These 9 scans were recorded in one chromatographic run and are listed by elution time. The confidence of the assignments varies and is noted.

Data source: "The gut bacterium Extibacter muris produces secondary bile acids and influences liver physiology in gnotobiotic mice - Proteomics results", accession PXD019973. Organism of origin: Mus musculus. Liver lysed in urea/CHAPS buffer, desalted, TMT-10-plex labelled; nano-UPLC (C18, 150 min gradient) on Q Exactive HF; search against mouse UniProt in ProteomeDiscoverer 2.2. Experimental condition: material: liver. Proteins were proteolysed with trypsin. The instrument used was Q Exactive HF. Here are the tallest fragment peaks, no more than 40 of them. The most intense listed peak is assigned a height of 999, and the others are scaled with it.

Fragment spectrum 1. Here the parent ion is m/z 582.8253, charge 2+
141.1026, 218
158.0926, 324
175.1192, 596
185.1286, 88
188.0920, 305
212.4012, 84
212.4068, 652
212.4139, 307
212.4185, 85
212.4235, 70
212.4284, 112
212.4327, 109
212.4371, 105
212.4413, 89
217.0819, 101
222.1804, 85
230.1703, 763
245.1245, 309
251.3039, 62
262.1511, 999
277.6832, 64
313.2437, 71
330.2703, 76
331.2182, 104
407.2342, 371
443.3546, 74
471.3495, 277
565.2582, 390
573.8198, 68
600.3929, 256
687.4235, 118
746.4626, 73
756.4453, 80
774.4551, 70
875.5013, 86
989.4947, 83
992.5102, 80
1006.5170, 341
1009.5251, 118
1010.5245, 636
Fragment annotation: y1-NH3 (158.0926); y1 (175.1192); int(ES) (217.0819); intact tag (230.1703); y2-NH3 (245.1245); y2 (262.1511); a1 (330.2703); a2 (443.3546); b2 (471.3495); y5 (565.2582); precursor-H2O++ (573.8198); b3 (600.3929); b4 (687.4235); a5 (746.4626); b5-H2O (756.4453); b5 (774.4551)
Top candidate: [TMT6plex]-KLESSESR
Reliability: leaning
Other candidates: K[TMT6plex]LESSESR - doubtful
Positional isomers that this scan does not fully resolve.
Protein: Prelamin-A/C (Lmna, P48678)

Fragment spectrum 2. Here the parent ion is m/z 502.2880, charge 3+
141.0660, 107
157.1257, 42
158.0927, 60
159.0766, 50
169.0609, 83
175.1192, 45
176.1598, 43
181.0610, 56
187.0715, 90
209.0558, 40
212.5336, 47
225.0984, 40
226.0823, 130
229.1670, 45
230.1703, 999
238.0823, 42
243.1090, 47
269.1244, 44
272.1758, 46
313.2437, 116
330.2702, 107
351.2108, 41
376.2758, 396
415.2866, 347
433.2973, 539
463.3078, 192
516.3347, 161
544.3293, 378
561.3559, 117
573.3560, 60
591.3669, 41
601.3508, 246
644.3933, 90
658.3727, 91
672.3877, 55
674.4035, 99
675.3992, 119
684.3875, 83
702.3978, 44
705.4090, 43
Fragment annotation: int(GT-H2O) (141.0660); int(GT) (159.0766); int(GE-H2O) (169.0609); int(GE) (187.0715); intact tag (230.1703); int(QN) (243.1090); a1 (330.2702); y1 (376.2758); b2 (415.2866); y2 (433.2973); a3 (516.3347); b3 (544.3293); y3 (561.3559); a4 (573.3560); b4 (601.3508); y4-NH3 (658.3727); a5 (674.4035); y4 (675.3992); b5-H2O (684.3875); b5 (702.3978)
Top candidate: K[TMT6plex]GEGTQNQGK[TMT6plex]
Reliability: confident
Other candidates: none
Mods: a TMT 6/10/11-plex tag on K1 and a TMT 6/10/11-plex tag on K10
Protein: Ribosome-binding protein 1 (Rrbp1, Q99PL5)

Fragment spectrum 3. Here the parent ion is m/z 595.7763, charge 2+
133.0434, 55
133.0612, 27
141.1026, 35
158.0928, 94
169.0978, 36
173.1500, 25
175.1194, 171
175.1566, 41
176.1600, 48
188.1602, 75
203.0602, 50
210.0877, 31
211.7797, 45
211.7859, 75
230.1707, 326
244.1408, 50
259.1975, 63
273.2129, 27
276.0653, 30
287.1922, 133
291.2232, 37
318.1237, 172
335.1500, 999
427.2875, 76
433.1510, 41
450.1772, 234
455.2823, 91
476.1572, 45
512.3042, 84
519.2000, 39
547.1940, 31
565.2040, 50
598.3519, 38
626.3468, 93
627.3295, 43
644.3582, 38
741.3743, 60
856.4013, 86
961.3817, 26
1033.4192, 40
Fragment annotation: imm C(cam) (133.0434); int(PA-CO) (141.1026); y1-NH3 (158.0928); int(PA) (169.0978); y1 (175.1194); intact tag (230.1707); a1 (259.1975); int(DC[Carbamidomethyl]) (276.0653); b1 (287.1922); y2-NH3 (318.1237); y2 (335.1500); a3 (427.2875); y3-NH3 (433.1510); y3 (450.1772); b3 (455.2823); b4 (512.3042); y4-H2O (547.1940); y4 (565.2040); a5 (598.3519); b5 (626.3468); b6 (741.3743); b7 (856.4013)
Top candidate: [TMT6plex]-GPAGNN[Deamidated]DC[Carbamidomethyl]R
Reliability: fairly confident
Other candidates: none
Mods: a TMT 6/10/11-plex tag on the N-terminus, deamidation on N6 and carbamidomethylation on C8
Protein: Serine/arginine-rich splicing factor 1 (Srsf1, Q6PDM2)

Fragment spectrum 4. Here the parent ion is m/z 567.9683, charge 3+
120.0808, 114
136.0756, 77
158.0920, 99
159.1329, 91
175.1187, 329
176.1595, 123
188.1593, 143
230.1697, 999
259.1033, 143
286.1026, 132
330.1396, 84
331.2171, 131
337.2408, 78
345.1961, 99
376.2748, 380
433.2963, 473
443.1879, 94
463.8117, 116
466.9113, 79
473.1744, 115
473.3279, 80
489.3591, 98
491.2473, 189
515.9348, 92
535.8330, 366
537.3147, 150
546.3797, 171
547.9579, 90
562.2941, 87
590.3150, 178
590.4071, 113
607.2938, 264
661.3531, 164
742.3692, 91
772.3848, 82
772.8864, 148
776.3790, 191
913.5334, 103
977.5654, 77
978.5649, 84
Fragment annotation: imm F (120.0808); y1-NH3 (158.0920); y1 (175.1187); intact tag (230.1697); a1 (331.2171); precursor-NH3+++ (562.2941); y5 (607.2938)
Top candidate: [TMT6plex]-EK[TMT6plex]IEDNGNFR with a sodium ion in place of a proton (+21.982 Da); the site is not settled
Reliability: tentative
Other candidates: none

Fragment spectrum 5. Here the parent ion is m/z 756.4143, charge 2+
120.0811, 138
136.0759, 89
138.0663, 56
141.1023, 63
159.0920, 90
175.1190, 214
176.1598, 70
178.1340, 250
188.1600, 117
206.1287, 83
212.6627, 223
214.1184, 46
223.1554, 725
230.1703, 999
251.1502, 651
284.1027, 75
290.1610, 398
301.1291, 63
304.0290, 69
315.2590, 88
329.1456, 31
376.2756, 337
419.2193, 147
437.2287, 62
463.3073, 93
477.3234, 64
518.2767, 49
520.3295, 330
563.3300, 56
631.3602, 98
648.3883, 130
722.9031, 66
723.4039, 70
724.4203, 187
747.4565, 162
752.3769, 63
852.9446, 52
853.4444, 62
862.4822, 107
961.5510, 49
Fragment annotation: imm W (159.0920); int(NV) (214.1184); a2 (223.1554); intact tag (230.1703); b2 (251.1502); int(WN) (301.1291); int(NVD) (329.1456); y1 (376.2756); b3-H2O (419.2193); b3 (437.2287); y2 (463.3073); y3 (520.3295); y4-NH3 (631.3602); y4 (648.3883); y5 (747.4565); y6 (862.4822); y7 (961.5510)
Top candidate: HLWNVDVQGSK[TMT6plex]
Reliability: confident
Other candidates: none
Mods: a TMT 6/10/11-plex tag on K11
Protein: Argininosuccinate lyase (Asl, Q91YI0)

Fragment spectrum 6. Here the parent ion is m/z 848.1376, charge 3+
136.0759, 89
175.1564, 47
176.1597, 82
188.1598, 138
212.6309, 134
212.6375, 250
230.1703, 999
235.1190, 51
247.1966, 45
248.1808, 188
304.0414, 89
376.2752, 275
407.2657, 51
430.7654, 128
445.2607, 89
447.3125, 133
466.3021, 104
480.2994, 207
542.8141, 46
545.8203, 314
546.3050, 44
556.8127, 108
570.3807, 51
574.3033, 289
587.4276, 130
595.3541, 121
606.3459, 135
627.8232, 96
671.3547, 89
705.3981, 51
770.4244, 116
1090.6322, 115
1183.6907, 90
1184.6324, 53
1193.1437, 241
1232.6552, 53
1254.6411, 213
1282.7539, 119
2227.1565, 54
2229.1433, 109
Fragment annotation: intact tag (230.1703); y1 (376.2752); b4++ (430.7654); y2 (447.3125); b5++ (480.2994); b6++ (545.8203); b1 (587.4276); b7++ (595.3541); y9++ (627.8232); y4 (705.3981); b6 (1090.6322); y9 (1254.6411)
Top candidate: [TMT6plex]-K[TMT6plex]GESVMVVPTLSEEEAK[TMT6plex], carrying a sodium ion in place of a proton (+21.982 Da) at an undetermined site
Reliability: fairly confident
Other candidates: none
Protein: Peroxiredoxin-6 (Prdx6, O08709)

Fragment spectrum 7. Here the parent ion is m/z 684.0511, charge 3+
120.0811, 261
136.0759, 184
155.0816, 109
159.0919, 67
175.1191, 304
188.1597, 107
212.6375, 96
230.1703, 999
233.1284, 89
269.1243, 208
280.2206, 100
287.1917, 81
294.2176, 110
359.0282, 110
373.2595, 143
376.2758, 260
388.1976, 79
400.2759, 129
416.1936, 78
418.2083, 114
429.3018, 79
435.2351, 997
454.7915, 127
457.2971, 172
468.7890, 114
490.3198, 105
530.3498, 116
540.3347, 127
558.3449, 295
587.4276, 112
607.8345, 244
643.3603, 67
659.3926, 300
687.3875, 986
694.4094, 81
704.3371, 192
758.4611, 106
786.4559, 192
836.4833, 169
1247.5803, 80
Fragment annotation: imm F (120.0811); imm Y (136.0759); imm W (159.0919); intact tag (230.1703); b1++ (294.2176); y1 (376.2758); b3++ (468.7890); y2 (490.3198); b1 (587.4276); b5++ (607.8345); y4 (694.4094); y6 (836.4833)
Top candidate: [TMT6plex]-K[TMT6plex]WYYN[Deamidated]AAGFNK[TMT6plex]
Reliability: confident
Other candidates: none
Mods: a TMT 6/10/11-plex tag on the N-terminus, a TMT 6/10/11-plex tag on K1, deamidation on N5 and a TMT 6/10/11-plex tag on K11
Protein: Cytochrome b-c1 complex subunit 7 (Uqcrb, Q9D855)

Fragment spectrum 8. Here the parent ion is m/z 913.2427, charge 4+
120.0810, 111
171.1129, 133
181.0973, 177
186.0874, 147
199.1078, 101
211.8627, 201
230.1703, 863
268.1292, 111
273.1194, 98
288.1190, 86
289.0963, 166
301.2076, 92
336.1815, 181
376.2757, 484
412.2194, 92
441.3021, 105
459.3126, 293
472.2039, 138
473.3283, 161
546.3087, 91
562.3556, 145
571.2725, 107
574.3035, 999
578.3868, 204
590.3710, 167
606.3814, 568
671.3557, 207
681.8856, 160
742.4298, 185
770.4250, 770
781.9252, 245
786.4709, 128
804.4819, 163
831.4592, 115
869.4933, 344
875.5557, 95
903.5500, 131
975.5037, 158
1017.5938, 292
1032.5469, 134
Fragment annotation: imm F (120.0810); intact tag (230.1703); int(TGE) (288.1190); y1 (376.2757); int(PTVN) (412.2194); b2-H2O (441.3021); b2 (459.3126); int(PSTGE) (472.2039); int(PSTGEV) (571.2725); a3 (578.3868); y3 (590.3710); b3 (606.3814); y8++ (681.8856); y10++ (781.9252); b5-H2O (786.4709); b5 (804.4819); y11++ (831.4592); a6 (875.5557); b6 (903.5500); y13++ (975.5037); b7 (1017.5938)
Top candidate: K[TMT6plex]TFPTVNPSTGEVIC[Carbamidomethyl]QVAEGNK[TMT6plex]EDVDK[TMT6plex]
Reliability: fairly confident
Other candidates: none
Mods: a TMT 6/10/11-plex tag on K1, carbamidomethylation on C15, a TMT 6/10/11-plex tag on K22 and a TMT 6/10/11-plex tag on K27
Protein: Aldehyde dehydrogenase, mitochondrial (Aldh2, P47738)

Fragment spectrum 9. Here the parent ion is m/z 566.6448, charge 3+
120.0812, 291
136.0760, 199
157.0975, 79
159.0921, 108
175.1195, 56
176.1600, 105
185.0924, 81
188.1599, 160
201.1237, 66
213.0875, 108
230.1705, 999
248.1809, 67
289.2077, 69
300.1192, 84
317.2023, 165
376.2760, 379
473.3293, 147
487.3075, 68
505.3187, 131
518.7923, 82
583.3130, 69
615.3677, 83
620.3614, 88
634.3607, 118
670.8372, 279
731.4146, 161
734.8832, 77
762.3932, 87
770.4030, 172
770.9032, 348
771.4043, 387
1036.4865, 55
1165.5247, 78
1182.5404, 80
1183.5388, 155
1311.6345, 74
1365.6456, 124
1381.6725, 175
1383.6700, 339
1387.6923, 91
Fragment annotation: imm W (159.0921); intact tag (230.1705); a1 (289.2077); b1 (317.2023); y1 (376.2760); b3 (487.3075); y2 (505.3187); b4 (615.3677)
Top candidate: [TMT6plex]-SLGQWLQEEK[TMT6plex] with a sodium ion in place of a proton (+21.982 Da); the site is not settled
Reliability: fairly confident
Other candidates: none
Protein: Carbamoyl-phosphate synthase [ammonia], mitochondrial (Cps1, Q8C196)